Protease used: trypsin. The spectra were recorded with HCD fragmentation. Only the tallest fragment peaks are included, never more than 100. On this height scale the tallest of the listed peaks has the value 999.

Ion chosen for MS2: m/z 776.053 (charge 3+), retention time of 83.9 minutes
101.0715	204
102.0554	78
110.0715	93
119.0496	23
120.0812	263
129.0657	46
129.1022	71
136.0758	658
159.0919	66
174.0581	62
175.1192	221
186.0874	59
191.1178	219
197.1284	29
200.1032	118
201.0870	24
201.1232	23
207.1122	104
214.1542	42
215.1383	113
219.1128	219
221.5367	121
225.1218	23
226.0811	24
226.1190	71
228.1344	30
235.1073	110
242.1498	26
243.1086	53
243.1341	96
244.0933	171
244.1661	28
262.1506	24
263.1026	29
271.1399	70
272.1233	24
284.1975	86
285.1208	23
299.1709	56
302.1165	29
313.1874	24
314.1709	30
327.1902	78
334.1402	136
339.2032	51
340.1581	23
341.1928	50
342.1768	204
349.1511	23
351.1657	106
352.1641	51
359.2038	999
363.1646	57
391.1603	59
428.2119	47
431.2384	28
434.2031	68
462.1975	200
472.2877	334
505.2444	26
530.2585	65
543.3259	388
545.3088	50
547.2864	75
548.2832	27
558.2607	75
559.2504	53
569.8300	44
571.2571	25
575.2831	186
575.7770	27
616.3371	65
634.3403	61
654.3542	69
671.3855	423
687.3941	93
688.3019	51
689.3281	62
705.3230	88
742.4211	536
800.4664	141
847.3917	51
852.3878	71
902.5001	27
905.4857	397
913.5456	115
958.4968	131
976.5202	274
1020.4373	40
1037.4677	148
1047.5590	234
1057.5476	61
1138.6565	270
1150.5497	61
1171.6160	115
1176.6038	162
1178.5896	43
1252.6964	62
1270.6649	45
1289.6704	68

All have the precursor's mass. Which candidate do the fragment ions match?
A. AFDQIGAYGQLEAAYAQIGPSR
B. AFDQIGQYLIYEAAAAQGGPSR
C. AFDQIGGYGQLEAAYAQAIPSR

Select C (AFDQIGGYGQLEAAYAQAIPSR). b and y ions matched to peaks: 7 for A, 7 for B and 19 for C.

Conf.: 99%
Fragment ions: y1 = 175.12, y2 = 262.15, y3 = 359.20, y4 = 472.29, y5 = 543.33, y6 = 671.39, y7 = 742.42, y8 = 905.49, y9 = 976.52, y10 = 1047.56, y11 = 1176.60, b2 = 219.11, b3 = 334.14, b4 = 462.20, b5 = 575.28, b7 = 689.33, b8 = 852.39, b10 = 1037.47, b11 = 1150.55, y3-H2O = 341.19, y3-NH3 = 342.18, y4-NH3++ = 228.13, y6-NH3 = 654.35, y6-H2O++ = 327.19, b5-NH3 = 558.26, b10-NH3 = 1020.44, a2 = 191.12, a4 = 434.20, a5 = 547.29, int(GQ) = 186.09, int(AQ) = 200.10, int(EA) = 201.09, int(AY-CO) = 207.11, int(QI-CO) = 214.15, int(LE-CO) = 215.14, int(LE-H2O) = 225.12, int(AY) = 235.11, int(QI) = 242.15, int(LE) = 243.13, int(DQ) = 244.09, int(FD) = 263.10, int(AQA) = 271.14, int(EAA) = 272.12, int(QIG) = 299.17, int(QAI) = 313.19, int(LEA) = 314.17, int(YGQ) = 349.15, int(YAQ) = 363.16, int(FDQ) = 391.16, int(GQLE) = 428.21, Q immonium = 101.07, E immonium = 102.06, F immonium = 120.08, Y immonium = 136.08